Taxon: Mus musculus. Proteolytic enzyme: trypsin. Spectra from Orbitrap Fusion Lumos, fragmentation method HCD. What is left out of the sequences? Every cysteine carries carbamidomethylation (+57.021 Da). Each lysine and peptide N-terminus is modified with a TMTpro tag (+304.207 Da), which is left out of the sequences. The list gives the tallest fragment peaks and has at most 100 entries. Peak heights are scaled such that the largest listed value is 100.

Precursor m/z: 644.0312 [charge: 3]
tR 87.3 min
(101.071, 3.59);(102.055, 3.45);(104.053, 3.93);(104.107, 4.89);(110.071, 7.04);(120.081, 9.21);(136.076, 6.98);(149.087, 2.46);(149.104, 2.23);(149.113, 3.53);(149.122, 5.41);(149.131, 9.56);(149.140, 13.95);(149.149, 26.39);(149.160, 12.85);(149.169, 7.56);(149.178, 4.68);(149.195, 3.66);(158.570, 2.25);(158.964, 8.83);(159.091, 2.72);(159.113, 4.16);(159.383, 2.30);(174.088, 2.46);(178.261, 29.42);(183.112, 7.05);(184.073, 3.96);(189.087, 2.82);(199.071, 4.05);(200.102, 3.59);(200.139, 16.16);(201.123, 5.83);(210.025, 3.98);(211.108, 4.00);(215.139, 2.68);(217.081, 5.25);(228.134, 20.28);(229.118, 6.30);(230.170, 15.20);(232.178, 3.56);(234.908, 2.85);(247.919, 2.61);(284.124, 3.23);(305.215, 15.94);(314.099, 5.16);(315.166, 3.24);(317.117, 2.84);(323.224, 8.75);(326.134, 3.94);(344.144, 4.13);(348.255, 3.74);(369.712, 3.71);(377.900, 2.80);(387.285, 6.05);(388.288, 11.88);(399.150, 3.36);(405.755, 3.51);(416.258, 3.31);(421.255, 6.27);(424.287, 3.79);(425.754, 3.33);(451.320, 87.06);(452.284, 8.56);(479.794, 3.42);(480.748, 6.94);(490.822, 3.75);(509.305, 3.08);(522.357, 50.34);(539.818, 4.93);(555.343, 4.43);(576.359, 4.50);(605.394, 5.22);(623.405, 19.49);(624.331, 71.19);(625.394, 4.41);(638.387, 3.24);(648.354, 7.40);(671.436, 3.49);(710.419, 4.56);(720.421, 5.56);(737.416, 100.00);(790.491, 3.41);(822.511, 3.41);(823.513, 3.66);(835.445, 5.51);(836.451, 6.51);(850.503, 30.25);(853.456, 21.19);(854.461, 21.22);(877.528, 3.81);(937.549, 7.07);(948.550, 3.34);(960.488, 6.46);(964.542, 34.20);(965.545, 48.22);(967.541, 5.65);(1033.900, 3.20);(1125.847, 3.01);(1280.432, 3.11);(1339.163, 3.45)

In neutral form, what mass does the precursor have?
1929.072 Da. Working: subtract the proton mass 1.00728 from the m/z, then multiply by 3.

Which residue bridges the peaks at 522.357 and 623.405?
For a gap of 101.048, the match is threonine (T), with residue mass 101.048.

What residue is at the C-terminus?
K, that is, lysine.

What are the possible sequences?
* FGDLLNIDDTAK | 99%

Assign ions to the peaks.
120.08 is immonium F, 189.09 is int(DT-CO), 199.07 is int(DT-H2O), 200.14 is int(LN-CO), 201.12 is int(DL-CO), 217.08 is int(DT), 228.13 is int(LN), 229.12 is int(DL), 305.22 is cleaved tag, 344.14 is int(IDD), 424.29 is a(1), 451.32 is y(1), 452.28 is b(1), 509.31 is b(2), 522.36 is y(2), 605.39 is y(3)-H2O, 623.41 is y(3), 624.33 is b(3), 720.42 is y(4)-H2O, 737.42 is b(4), 835.45 is y(5)-H2O, 850.50 is b(5), 853.46 is y(5), 854.46 is y(5) M+1, 964.54 is b(6), 965.55 is precursor 2+

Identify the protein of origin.
Sorbin and SH3 domain-containing protein 1 (Sorbs1, Q62417), residues 1033 to 1044.

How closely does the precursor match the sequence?
The theoretical value, m/z 644.0308, yields a relative error of +0.7 ppm.